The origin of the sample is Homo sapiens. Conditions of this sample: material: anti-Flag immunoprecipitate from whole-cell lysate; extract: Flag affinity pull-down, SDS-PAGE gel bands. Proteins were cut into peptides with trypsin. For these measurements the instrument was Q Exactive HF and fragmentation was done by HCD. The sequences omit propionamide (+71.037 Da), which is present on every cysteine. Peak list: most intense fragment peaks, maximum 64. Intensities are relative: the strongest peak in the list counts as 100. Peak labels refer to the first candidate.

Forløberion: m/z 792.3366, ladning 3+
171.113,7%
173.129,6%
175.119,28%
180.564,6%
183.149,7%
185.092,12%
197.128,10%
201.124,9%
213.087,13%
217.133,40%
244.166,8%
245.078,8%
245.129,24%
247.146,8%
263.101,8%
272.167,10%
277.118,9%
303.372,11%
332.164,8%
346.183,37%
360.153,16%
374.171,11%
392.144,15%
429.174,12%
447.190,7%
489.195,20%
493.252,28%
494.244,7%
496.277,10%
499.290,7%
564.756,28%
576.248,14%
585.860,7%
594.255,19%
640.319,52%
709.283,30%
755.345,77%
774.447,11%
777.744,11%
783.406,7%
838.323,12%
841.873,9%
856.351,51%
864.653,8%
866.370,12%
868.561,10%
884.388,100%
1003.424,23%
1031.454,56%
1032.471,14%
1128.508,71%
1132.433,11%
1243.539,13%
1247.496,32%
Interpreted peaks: 175.119: y1 +R | 346.183: y3 +GN | 493.252: y4 +F | 640.319: y5 +F | 755.345: y6 +D | 884.388: y7 +E | 1031.454: y8 +F | 1128.508: y9 +P | 564.756: y9 2+ | 1243.539: y10 +D | 213.087: b2 +DP | 360.153: b3 +F | 447.190: b4 +S | 594.255: b5 +F | 709.283: b6 +D | 856.351: b7 +F | 1003.424: b8 +F | 1247.496: b10 +ED | 866.370: y7-H2O | 429.174: b4-H2O | 576.248: b5-H2O | 185.092: a2 | 332.164: a3 | 217.133: int PF-CO | 245.078: int ED | 245.129: int PF | 263.101: int FD | 277.118: int FE | 374.171: int PFE | 392.144: int FED | 489.195: int FEDP
Assignment: DPFSFDFFEDPFEDFFGNR
Confidence: 0.99
PTMs: none; Theoretical neutral mass: 2373.9855 Da; Precursor error: +1.0 ppm; Explained intensity: 81%; Bonds covered: 16 of 18; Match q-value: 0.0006; Measured neutral mass: 2373.988 Da; Residues whose order the peaks leave open: D1-P2, G17-N18